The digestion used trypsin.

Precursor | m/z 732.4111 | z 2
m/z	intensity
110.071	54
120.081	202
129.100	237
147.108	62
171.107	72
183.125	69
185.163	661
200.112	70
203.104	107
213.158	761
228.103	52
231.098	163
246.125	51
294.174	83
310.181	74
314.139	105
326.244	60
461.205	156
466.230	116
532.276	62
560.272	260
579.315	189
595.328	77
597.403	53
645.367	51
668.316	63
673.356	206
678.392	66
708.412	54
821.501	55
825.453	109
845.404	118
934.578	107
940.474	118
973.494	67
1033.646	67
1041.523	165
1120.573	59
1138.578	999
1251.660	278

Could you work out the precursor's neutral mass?
Take the m/z, subtract 1.00728, multiply what remains by 2, and you get 1462.808 Da.

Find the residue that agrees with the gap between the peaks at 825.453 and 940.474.
The difference is 115.021, which corresponds to aspartate (D), residue mass 115.027.

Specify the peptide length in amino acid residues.
13 residues long.

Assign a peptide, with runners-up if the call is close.
IVLPTDFVIGDKF (0.99)

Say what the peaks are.
466.230: y4; 579.315: y5; 825.453: y7; 940.474: y8; 1041.523: y9; 1138.578: y10; 1251.660: y11; 213.158: b2; 326.244: b3; 1120.573: y10-H2O; 185.163: a2; 461.205: internal PTDF; 560.272: internal PTDFV; 673.356: internal PTDFVI; 120.081: Imm-F